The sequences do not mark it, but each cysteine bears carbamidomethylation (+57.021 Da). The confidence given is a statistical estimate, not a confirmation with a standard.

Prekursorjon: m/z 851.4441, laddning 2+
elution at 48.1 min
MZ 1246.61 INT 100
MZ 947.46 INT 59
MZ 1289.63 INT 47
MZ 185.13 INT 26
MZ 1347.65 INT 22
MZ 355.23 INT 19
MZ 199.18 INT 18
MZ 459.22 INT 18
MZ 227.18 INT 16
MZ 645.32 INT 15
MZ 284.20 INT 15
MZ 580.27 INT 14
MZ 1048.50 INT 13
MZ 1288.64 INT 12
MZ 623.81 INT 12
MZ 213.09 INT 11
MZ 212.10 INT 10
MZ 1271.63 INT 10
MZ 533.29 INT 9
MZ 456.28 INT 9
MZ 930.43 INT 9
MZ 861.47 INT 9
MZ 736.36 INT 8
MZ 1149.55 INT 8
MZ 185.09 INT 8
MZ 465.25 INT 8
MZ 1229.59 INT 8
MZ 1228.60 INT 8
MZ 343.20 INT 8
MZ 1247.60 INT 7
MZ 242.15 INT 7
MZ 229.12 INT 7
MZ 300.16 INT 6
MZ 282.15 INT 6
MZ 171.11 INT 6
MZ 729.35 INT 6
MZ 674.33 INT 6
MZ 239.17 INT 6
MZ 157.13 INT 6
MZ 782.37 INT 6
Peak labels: a2 199.18, int. PN 212.10, b2 227.18, int. LQ 242.15, int. TPT-H2O 282.15, int. TPT 300.16, int. LQT 343.20, b3 355.23, b4 456.28, y4 465.25, y5 580.27, y12^2 623.81, y13^2 674.33, y14-H2O^2 729.35, y7 736.36, y9-NH3 930.43, y9 947.46, y10 1048.50, y11 1149.55, y12-H2O 1228.60, y12-NH3 1229.59, y12 1246.61, y13 1347.65
Putative IDs: {"ILQTPTTPNGVDFNGK": "99%"}
Theoretical neutral mass: 1700.8733 Da
Backbone bonds with an ion: 9 of 15
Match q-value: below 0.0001
Protein: Trehalose-6-phosphate synthase (SMACR_06043, A0A8S8ZHB7)
Taxon: Sordaria macrospora
Precursor neutral mass: 1700.874 Da
Likely interfering peptide: IAVEPDNTGTAVSLADK [z=2] - b2 185.13, b3 284.20, y5 533.29, y9 861.47, y13 1288.64

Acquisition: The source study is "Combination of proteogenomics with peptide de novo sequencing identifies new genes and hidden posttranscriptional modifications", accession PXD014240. Species: Sordaria macrospora. Conditions of this sample: strain: R19027 (wild type); genotype: wild type; genome: PRJNA391581; material: mycelium; time: 7 days; medium: BMM liquid medium; method: trypsin digestion, pH 8. Peptides were produced with trypsin as the protease.